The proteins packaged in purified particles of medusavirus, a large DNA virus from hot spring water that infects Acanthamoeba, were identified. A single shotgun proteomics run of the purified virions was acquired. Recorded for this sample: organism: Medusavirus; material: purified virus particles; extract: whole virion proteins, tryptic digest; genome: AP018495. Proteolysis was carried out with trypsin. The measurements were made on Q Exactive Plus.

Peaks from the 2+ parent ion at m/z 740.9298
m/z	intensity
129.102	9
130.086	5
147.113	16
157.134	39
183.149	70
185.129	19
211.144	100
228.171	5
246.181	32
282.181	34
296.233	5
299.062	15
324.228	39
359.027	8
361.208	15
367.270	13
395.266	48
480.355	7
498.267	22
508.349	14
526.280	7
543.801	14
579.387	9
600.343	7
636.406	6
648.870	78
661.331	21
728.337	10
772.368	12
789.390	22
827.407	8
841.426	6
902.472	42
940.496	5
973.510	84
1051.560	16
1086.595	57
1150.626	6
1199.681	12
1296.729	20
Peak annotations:
mz,ion
129.102,y1-H2O
130.086,y1-NH3
147.113,y1
157.134,a2
183.149,int LP-CO
185.129,b2
211.144,int LP
228.171,y2-H2O
246.181,y2
282.181,b3
324.228,int LPL
361.208,y3
367.270,a4
395.266,b4
480.355,a5
498.267,y4
508.349,b5
543.801,y9++
579.387,b6
600.343,y10++
636.406,int PLIALQ
648.870,y11++
661.331,y5
772.368,y6-NH3
789.390,y6
902.472,y7
973.510,y8
1086.595,y9
1199.681,y10
1296.729,y11
Ranked matches:
1. ALPLIALQYHDVK, probability 0.99
Mods: none
Chemical formula: C70H113N17O18
Precursor mass error: +0.1 ppm
Share of listed intensity explained: 91%
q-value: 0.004
Termini: one end was not made by the enzyme
Stretches of unproven order: A1-L2